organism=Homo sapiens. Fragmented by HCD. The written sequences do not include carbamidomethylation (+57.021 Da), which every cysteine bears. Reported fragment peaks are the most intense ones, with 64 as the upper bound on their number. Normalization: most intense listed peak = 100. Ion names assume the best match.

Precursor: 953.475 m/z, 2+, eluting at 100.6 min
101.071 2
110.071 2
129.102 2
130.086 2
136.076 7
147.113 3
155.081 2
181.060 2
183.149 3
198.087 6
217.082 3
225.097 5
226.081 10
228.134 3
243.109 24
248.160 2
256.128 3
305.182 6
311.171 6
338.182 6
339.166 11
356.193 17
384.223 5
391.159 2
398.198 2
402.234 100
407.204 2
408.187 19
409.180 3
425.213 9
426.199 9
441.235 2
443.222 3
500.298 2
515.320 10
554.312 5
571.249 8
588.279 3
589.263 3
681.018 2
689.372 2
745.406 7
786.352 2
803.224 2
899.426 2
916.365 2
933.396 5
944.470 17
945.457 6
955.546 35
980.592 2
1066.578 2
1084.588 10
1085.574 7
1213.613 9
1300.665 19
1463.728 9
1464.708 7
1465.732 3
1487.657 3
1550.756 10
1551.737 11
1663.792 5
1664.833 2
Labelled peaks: {"147.113": "y1", "248.160": "y2", "305.182": "y3", "402.234": "y4", "515.320": "y5", "745.406": "y7", "955.546": "y9", "1084.588": "y10", "1300.665": "y12", "1463.728": "y13", "1550.756": "y14", "243.109": "b2", "356.193": "b3", "443.222": "b4", "129.102": "y1-18", "130.086": "y1-17", "384.223": "y4-18", "1066.578": "y10-18", "225.097": "b2-18", "226.081": "b2-17", "338.182": "b3-18", "339.166": "b3-17", "425.213": "b4-18", "426.199": "b4-17", "588.279": "b5-18", "589.263": "b5-17", "933.396": "b8-18", "101.071": "a1", "944.470": "parent-18(2+)", "155.081": "internal PG", "217.082": "internal SE", "228.134": "internal NL", "256.128": "internal PGT", "441.235": "internal EPIT", "136.076": "imm Y"}
Candidate: QNLSYSEEPITEIPGTK (0.99)
Theoretical neutral mass: 1904.9367 Da | Order not fixed by the main ion series: Q1-N2, S6-E7, P9-I10, T11-E12